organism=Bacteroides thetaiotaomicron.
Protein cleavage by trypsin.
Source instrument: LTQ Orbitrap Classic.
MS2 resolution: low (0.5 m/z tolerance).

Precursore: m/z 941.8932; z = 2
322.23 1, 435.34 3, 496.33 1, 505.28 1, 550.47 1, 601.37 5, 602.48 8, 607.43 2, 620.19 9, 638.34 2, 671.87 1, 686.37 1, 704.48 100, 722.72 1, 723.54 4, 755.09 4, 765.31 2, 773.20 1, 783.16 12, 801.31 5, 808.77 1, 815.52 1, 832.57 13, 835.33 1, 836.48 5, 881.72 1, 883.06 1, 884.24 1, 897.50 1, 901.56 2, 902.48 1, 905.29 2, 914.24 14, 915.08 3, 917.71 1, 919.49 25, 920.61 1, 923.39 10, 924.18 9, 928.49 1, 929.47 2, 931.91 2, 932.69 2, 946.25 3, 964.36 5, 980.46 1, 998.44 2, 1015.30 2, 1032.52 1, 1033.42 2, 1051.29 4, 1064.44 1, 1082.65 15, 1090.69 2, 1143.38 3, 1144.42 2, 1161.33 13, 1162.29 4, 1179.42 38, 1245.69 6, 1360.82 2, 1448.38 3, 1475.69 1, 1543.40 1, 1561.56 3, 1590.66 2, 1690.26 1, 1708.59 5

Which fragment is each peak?
435.34 -> y_3 | 620.19 -> b_5-H2O | 704.48 -> y_6 | 783.16 -> b_6-H2O | 801.31 -> b_6 | 832.57 -> y_7 | 919.49 -> y_8 | 920.61 -> y_8 iso1 | 946.25 -> b_7-H2O | 964.36 -> b_7 | 1033.42 -> b_8-H2O | 1051.29 -> b_8 | 1082.65 -> y_9 | 1161.33 -> b_9-H2O | 1179.42 -> b_9 | 1245.69 -> y_10 | 1360.82 -> y_11 | 1448.38 -> b_12 | 1561.56 -> b_13 | 1708.59 -> b_14

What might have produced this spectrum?
EYDDDYYSQPGDLFR (0.99)

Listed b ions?
b6, b7, b8, b9, b12, b13 and b14.

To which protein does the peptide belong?
Catalase (katA, A0A174JKN3), residues 424 to 438 (other genes whose proteins hold it: 7).